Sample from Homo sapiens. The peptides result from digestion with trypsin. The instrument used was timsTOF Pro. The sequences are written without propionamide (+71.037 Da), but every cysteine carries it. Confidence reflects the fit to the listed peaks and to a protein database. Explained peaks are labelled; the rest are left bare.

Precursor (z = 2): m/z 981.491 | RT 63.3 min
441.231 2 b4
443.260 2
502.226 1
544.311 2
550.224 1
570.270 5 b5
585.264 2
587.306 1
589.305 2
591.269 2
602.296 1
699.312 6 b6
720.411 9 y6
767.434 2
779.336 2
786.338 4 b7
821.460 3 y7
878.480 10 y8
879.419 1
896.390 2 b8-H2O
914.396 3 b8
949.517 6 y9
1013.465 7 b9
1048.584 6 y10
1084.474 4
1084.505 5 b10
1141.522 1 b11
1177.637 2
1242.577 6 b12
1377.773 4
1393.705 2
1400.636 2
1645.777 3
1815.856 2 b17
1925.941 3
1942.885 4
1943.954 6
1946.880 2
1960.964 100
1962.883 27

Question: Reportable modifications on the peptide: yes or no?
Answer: No.

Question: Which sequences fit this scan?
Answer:
- GHVFEESQVAGTPMFVVK - confident

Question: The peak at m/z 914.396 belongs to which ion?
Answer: Assignment for m/z 914.396: b8, i.e. the first 8 residues (GHVFEESQ), charge 1+.